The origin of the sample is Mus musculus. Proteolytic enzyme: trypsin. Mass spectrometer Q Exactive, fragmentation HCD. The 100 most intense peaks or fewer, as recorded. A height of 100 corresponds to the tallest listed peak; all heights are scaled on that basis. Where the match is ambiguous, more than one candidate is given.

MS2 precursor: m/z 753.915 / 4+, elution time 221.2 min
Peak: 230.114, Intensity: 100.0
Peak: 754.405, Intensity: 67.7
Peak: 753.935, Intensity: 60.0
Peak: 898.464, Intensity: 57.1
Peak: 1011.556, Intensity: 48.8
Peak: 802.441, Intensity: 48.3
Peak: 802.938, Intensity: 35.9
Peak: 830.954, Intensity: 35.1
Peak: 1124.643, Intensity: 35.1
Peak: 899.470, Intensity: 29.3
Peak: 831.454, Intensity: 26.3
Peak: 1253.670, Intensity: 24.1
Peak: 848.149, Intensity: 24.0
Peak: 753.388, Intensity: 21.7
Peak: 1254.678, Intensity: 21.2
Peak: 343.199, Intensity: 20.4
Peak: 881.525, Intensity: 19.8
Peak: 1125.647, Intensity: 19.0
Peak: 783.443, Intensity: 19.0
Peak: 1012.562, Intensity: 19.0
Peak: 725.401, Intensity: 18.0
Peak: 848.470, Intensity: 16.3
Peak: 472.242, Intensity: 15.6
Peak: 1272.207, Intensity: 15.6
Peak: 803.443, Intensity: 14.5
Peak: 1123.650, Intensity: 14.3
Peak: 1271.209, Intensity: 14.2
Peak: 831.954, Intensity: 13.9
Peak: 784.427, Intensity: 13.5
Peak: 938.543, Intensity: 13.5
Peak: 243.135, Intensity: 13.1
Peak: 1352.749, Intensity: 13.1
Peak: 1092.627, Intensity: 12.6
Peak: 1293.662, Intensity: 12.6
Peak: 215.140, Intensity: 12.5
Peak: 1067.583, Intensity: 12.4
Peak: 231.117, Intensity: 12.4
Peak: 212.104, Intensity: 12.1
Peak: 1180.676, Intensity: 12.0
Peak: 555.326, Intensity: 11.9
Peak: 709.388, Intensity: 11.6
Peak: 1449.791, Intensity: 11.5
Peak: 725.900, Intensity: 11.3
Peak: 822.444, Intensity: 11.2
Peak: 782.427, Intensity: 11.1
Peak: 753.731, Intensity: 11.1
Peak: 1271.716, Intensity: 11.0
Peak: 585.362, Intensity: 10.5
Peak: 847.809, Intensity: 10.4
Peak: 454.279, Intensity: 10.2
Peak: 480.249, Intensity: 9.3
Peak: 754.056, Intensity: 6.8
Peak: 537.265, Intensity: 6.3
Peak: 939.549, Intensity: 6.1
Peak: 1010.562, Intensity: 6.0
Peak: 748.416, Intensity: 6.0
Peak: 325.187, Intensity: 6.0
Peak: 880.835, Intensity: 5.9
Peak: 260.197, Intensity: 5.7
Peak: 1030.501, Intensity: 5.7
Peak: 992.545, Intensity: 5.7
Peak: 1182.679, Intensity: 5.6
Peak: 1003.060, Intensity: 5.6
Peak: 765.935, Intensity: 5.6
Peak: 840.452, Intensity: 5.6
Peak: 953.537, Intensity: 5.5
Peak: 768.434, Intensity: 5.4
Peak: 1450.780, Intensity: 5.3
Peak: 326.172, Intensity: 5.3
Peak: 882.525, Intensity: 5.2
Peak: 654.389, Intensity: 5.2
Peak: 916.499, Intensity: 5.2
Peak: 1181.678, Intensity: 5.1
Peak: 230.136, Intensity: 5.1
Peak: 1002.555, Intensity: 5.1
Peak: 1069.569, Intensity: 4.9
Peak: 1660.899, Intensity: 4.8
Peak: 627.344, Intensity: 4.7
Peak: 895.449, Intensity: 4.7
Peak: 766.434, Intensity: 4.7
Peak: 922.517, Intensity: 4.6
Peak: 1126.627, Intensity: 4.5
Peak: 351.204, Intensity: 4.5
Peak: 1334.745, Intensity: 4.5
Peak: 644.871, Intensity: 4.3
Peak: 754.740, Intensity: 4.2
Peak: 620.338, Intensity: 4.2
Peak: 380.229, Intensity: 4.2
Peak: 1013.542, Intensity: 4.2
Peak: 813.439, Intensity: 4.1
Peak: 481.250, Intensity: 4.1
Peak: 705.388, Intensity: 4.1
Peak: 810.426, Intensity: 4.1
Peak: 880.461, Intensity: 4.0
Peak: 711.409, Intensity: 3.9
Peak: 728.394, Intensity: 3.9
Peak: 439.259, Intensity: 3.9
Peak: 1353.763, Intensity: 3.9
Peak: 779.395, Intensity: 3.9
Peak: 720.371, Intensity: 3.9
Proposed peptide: TQIEPGSRTVLGIGPGPVELIDEVTGHLK, confident, 99%
Modifications: none; Elemental formula: C133H222N36O43; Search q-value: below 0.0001; From protein: Peptidyl-tRNA hydrolase 2, mitochondrial (Ptrh2, Q8R2Y8); Order taken from the database: T1-Q2, P5-V10, L11-G12, P15-G16, G26-H27, L28-K29
Fragment ions: 212.10 b2-H2O+, 215.14 IE-CO internal, 230.11 b2+, 231.12 b2+ iso1, 243.14 IE internal, 260.20 y2+, 325.19 b3-H2O+, 326.17 b3-NH3+, 343.20 b3+, 351.20 PGPV internal, 380.23 y3-NH3+, 439.26 PVEL internal, 454.28 y4+, 472.24 b4+, 480.25 PGPVE internal, 481.25 PGPVE internal iso1, 555.33 y5+, 620.34 b12++, 627.34 y11++, 654.39 y6+, 705.39 b14++, 725.40 y13++, 725.90 y13++ iso1, 782.43 b16++, 783.44 y7+, 802.44 y15++, 802.94 y15++ iso1, 803.44 y15++ iso2, 822.44 b17-NH3++, 830.95 b17++, 831.45 b17++ iso1, 831.95 b17++ iso2, 847.81 y25+++, 848.15 y25+++ iso1, 880.46 y8-H2O+, 898.46 y8+, 899.47 y8+ iso1, 992.55 b20-H2O++, 1011.56 y9+, 1012.56 y9+ iso1, 1069.57 b10+, 1124.64 y10+, 1125.65 y10+ iso1, 1253.67 y11+, 1254.68 y11+ iso1, 1271.21 y25++, 1271.72 y25++ iso1, 1272.21 y25++ iso2, 1334.75 b13-H2O+, 1352.75 b13+, 1353.76 b13+ iso1, 1449.79 y13+, 1660.90 b17+